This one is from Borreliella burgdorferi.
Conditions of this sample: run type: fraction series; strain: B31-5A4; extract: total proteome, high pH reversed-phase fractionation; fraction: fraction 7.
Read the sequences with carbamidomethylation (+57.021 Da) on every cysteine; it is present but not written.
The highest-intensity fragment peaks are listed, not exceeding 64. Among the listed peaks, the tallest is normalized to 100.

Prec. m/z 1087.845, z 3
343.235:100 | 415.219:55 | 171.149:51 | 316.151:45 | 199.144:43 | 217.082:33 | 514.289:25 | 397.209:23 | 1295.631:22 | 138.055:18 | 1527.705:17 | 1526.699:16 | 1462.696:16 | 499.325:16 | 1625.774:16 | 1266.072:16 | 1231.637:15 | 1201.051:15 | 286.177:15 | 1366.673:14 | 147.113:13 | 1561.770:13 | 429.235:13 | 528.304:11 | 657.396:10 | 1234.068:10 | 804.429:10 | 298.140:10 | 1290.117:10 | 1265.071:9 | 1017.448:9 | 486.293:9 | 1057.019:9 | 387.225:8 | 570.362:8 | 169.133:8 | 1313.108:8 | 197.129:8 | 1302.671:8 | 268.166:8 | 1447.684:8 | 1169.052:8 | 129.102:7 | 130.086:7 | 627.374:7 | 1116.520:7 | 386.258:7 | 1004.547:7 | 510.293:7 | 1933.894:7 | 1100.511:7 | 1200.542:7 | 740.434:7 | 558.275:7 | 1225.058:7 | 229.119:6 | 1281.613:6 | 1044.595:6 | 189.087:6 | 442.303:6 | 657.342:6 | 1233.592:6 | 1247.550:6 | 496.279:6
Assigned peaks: no assignments
Sequence: no peptide assigned